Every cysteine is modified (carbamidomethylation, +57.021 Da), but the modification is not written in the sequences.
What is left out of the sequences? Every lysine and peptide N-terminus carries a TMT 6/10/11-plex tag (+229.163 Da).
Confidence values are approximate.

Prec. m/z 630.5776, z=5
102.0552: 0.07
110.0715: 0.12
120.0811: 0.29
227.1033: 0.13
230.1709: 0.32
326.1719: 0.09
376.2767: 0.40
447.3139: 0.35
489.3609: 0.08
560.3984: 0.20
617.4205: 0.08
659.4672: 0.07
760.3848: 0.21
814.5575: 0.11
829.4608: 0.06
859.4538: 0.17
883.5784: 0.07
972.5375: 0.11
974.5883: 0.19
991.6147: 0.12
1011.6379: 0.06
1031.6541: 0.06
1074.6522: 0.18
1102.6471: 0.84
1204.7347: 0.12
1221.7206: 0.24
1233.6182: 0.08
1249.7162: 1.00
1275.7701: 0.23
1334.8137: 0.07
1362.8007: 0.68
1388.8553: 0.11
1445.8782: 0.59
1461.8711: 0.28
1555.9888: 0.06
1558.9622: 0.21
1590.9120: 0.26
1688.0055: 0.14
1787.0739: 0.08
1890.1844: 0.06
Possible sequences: {"KNICQFLVEIGLAKDDQLK": "99%"}
PTMs: only the fixed ones
Chemical formula: C131[13C]16H246N30[15N]4O38S
Calculated monoisotopic mass: 3147.8501 Da
Mass error: +0.5 ppm
Cleavages seen: 14 of 18
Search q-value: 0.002
Protein: Eukaryotic translation initiation factor 1 (EIF1, P41567)
Location: 91-109
Organism: Homo sapiens
Neutral mass: 3147.852 Da
Residues the ladder does not order: K1-I3, K14-D16
Identified fragments: [(102.0552, "imm(E)"), (120.0811, "imm(F)"), (230.1709, "cleaved tag"), (376.2767, "y1"), (489.3609, "y2"), (617.4205, "y3"), (814.5575, "b3"), (829.4608, "y5-H2O"), (974.5883, "b4"), (1074.6522, "a5"), (1102.6471, "b5"), (1204.7347, "y6"), (1221.7206, "a6"), (1249.7162, "b6"), (1275.7701, "y7"), (1334.8137, "a7"), (1362.8007, "b7"), (1388.8553, "y8"), (1445.8782, "y9"), (1461.8711, "b8"), (1558.9622, "y10"), (1590.9120, "b9"), (1688.0055, "y11"), (1787.0739, "y12")]

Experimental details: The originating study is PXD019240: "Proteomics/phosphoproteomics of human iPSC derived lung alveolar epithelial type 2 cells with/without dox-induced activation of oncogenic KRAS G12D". Species: Homo sapiens. The sample: strain: iPSC line with NKX2-1 GFP and SFTPC tdTomato reporters; material: iPSC-derived alveolar epithelial type 2 cells; genotype: doxycycline-inducible KRAS G12D in AAVS1; extract: whole proteome; tmt mix: doxycycline vs vehicle. The peptides result from digestion with trypsin. Spectra from Q Exactive HF-X. The software merged each recognised isotope cluster into one peak at charge 1.